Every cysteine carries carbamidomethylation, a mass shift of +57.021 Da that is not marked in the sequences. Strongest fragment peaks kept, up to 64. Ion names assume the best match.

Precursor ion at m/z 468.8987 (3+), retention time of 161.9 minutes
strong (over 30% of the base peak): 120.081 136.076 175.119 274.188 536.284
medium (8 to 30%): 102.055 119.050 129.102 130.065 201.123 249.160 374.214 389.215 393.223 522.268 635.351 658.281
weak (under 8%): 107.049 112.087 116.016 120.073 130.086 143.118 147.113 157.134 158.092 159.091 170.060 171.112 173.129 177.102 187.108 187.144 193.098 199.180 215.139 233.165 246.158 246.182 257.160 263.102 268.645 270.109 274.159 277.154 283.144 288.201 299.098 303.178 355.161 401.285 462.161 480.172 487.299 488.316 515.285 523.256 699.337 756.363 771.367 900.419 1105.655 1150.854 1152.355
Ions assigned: Imm-Y (136.076), y2 (274.188), Imm-F (120.081), y1 (175.119), y4 (536.284), y3 (389.215), a2 (249.160), b2 (277.154), y6 (756.363), y4++ (268.645), int FD (263.102), y2-NH3 (257.160), y1-NH3 (158.092), y8 (900.419), Imm-R-NH3 (112.087)
Match: YILDGSGYFDVR
Certainty: almost certain, 99%
PTMs: none
Molecular formula: C65H93N15O20
Error: +1.5 ppm
Explained intensity: 61%
Bond coverage: 7 of 11
Precursor neutral mass: 1403.674 Da
Order not shown by the fragments: Y1-I2, L3-D4, G5-S6, G7-Y8

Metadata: The sample was prepared from Homo sapiens. The sample: material: colorectal tissue, microdissected cells (FFPE); clinical group: cancer. The protease used was trypsin. Fragmentation technique: HCD.